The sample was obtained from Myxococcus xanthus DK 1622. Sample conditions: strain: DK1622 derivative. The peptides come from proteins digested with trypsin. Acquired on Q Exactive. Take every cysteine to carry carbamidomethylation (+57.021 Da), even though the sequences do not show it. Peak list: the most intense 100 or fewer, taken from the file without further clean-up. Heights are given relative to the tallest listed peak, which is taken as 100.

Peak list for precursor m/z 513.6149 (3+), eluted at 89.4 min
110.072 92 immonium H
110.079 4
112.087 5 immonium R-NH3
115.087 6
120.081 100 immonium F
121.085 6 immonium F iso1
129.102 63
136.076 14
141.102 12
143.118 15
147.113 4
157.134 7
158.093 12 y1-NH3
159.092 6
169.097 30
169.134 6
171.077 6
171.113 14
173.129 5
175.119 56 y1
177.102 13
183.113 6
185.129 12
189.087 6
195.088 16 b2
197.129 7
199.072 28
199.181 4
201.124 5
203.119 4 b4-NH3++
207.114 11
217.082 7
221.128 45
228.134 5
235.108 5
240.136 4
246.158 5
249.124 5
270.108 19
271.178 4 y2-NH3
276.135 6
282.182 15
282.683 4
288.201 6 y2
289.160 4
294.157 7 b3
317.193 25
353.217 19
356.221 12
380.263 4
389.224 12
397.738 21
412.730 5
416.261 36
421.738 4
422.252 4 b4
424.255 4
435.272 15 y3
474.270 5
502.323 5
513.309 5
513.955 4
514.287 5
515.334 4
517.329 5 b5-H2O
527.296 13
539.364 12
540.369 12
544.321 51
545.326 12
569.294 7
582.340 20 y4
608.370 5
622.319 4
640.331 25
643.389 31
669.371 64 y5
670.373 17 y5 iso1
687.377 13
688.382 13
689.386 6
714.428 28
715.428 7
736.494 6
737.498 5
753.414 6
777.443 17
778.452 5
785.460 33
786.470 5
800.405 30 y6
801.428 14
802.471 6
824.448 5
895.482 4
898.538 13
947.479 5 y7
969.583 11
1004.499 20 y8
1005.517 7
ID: HGVKLGFMSFFIR
Reliability: 0.99
PTMs: none; Error: +0.1 ppm; Share of listed intensity explained: 34%; Backbone bonds with an ion: 11 of 12; Protein: Dihydrolipoyllysine-residue succinyltransferase component of 2-oxoglutarate dehydrogenase complex (sucB, Q1CZK2); Protein positions: 221-233; Taxon: Myxococcus xanthus; Observed mass: 1537.823 Da; Order not shown by the fragments: H1-G2